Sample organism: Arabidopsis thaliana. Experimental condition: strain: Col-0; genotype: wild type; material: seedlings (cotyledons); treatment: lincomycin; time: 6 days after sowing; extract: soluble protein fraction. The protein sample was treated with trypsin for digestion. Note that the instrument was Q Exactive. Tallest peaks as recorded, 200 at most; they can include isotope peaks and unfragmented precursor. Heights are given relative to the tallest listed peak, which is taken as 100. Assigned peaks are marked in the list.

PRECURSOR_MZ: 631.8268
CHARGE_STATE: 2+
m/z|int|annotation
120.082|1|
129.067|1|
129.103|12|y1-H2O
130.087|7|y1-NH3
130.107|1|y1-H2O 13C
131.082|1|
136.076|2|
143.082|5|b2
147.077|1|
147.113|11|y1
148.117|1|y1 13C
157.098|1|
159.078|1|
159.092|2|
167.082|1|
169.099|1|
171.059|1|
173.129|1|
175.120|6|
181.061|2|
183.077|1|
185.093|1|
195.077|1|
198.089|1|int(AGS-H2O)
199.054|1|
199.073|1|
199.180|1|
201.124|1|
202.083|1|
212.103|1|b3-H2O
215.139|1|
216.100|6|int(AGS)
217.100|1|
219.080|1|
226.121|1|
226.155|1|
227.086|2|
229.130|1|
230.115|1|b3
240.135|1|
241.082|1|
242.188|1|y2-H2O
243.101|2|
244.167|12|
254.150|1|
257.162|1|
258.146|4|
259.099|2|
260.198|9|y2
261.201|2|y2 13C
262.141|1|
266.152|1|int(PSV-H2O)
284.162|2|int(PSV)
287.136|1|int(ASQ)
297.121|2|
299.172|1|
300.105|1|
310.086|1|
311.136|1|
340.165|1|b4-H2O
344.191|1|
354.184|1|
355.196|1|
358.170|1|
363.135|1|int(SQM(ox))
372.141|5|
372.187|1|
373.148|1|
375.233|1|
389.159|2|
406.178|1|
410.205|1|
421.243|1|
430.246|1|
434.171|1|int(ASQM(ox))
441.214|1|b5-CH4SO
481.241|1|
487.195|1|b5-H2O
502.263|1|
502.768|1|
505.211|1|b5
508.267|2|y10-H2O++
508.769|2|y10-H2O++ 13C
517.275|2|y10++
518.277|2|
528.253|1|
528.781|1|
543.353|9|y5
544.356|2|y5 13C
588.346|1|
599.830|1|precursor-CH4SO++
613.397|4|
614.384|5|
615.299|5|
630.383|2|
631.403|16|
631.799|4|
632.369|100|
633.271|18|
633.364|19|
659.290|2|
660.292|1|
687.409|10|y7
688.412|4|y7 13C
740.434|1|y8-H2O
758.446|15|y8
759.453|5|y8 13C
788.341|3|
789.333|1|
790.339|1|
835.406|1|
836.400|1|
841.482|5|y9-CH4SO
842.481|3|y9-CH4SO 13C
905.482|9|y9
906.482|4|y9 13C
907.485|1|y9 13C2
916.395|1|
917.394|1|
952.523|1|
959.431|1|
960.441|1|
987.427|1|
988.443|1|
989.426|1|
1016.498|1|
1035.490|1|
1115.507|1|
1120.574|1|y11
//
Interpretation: AASQM(ox)AGSPSVLK (99%)
Modified residues: oxidation on M5 | Calculated mass: 1261.6336 Da | Error: +4.3 ppm | Explained intensity: 34% | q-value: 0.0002 | Precursor neutral mass: 1261.639 Da | Residues the ladder does not order: G7-S8, P9-V11